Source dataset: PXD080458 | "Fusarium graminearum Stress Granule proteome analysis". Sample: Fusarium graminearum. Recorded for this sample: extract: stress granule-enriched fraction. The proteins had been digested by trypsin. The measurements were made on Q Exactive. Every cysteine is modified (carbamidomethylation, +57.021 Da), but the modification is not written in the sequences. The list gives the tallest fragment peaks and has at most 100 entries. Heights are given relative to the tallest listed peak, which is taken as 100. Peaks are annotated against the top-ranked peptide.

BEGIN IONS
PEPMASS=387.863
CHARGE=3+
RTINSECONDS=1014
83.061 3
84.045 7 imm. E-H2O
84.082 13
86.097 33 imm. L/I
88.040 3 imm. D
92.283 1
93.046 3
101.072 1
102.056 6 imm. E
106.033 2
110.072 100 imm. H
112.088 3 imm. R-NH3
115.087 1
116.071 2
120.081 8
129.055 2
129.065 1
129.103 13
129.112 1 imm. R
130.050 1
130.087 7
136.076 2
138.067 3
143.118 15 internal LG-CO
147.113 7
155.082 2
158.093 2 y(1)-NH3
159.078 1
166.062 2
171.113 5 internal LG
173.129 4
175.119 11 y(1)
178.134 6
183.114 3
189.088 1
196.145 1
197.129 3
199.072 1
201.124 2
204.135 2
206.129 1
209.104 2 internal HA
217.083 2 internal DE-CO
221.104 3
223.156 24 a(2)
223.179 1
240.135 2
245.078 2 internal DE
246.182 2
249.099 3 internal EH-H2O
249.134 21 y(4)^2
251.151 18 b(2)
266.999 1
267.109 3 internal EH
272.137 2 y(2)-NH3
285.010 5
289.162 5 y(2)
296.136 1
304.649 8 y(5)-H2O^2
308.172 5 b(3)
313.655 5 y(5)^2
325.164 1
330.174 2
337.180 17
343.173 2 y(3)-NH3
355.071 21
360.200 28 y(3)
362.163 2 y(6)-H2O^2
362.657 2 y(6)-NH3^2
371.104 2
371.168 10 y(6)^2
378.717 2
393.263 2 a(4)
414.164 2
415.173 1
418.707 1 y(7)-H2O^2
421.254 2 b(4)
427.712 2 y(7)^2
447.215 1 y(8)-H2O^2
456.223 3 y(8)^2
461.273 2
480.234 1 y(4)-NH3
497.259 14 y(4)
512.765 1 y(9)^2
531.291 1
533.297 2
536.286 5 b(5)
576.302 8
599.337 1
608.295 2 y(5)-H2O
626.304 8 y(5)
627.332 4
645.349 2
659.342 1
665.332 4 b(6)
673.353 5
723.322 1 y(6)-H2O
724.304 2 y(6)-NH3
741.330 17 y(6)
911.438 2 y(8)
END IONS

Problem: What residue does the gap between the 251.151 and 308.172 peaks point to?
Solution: Measured gap 57.021 versus residue mass 57.021: a match to glycine (G).

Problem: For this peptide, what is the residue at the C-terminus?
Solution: The residue is arginine (R).

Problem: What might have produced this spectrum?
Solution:
#1 HLGLDEHANR (very high)

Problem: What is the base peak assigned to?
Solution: The peak at m/z 110.072 is assigned to imm. H, which represents the immonium ion of histidine.

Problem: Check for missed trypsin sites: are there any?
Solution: Missed cleavages: none.

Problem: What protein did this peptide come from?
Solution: Isocitrate dehydrogenase [NAD] subunit 1, mitochondrial (FUG_LOCUS18700, A0A2H3GY98, Gibberella zeae), residues 330 to 339.